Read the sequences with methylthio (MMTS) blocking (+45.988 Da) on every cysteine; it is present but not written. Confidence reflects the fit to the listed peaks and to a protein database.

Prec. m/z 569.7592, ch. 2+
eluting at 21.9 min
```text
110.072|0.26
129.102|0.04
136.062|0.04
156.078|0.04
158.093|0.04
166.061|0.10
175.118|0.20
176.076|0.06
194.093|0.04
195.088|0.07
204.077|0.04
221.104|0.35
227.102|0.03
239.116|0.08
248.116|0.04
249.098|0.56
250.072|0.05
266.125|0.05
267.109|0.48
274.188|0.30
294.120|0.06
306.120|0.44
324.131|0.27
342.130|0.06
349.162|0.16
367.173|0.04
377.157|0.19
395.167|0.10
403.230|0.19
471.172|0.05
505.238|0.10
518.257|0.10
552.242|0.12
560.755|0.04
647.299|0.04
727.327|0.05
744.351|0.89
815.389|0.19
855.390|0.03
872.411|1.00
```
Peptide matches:
1. EHGAPEDEVR [near certain, 99%]
Explained intensity: 84%
Backbone bonds with an ion: 9 of 9
Explained peaks: 110.072 immonium H | 158.093 y1-NH3 | 175.118 y1 | 195.088 int HG | 227.102 int PE | 239.116 a2 | 249.098 b2-H2O | 266.125 int HGA | 267.109 b2 | 274.188 y2 | 306.120 b3-H2O | 324.131 b3 | 342.130 int PED | 367.173 a4 | 377.157 b4-H2O | 395.167 b4 | 403.230 y3 | 471.172 int PEDE | 505.238 y9(2+) | 518.257 y4 | 560.755 parent-H2O(2+) | 647.299 y5 | 727.327 y6-NH3 | 744.351 y6 | 815.389 y7 | 855.390 y8-NH3 | 872.411 y8

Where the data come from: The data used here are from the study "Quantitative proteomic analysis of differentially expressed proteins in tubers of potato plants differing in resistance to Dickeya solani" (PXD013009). organism=Solanum tuberosum. Sample conditions: material: tuber tissue. Proteolysis: trypsin. Mass spectrometer: Q Exactive.